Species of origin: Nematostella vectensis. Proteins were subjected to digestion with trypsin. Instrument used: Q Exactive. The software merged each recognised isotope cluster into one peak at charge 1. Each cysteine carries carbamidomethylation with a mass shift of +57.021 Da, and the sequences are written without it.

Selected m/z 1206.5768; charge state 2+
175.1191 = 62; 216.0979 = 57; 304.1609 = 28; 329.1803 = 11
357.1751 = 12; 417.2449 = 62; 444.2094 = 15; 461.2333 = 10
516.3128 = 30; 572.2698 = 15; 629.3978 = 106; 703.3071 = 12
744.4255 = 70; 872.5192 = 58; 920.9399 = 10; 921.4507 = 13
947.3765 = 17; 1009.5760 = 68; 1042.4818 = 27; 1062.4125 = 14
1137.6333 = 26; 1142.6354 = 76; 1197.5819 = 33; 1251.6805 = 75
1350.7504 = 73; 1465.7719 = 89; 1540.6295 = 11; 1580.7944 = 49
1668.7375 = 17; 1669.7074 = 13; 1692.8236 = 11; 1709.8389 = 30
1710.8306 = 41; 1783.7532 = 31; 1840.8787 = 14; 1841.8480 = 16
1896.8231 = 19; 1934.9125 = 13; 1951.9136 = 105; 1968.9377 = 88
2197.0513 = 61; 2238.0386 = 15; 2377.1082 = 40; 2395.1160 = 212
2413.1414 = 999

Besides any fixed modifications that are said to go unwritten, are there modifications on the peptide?
Negative.

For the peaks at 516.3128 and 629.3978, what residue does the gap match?
The distance between the peaks is 113.0850, which fits the residue mass of leucine or isoleucine (L/I), 113.0841.

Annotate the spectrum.
175.1191: y1 +R
304.1609: y2 +E
417.2449: y3 +I
516.3128: y4 +V
629.3978: y5 +L
744.4255: y6 +D
872.5192: y7 +K
1009.5760: y8 +H
1137.6333: y9 +Q
1251.6805: y10 +N
1350.7504: y11 +V
1465.7719: y12 +D
1580.7944: y13 +D
1709.8389: y14 +E
1840.8787: y15 +M
920.9399: y15^2+
1968.9377: y16 +Q
1042.4818: y17^2+ +D
2197.0513: y18 +L
216.0979: b2 +SQ
329.1803: b3 +L
444.2094: b4 +D
572.2698: b5 +Q
703.3071: b6 +M
947.3765: b8 +ED
1062.4125: b9 +D
1540.6295: b13
1668.7375: b14 +K
1783.7532: b15 +D
1896.8231: b16 +L
2238.0386: b19 +VIE
1692.8236: y14-NH3
1951.9136: y16-NH3
1197.5819: parent-H2O^2+
357.1751: int QLD
1710.8306: y14 M+1

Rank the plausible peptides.
SQLDQMEDDVNQHKDLVIER (confidence 99%)

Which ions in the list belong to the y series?
y1, y2, y3, y4, y5, y6, y7, y8, y9, y10, y11, y12, y13, y14, y15, y16, y17 and y18.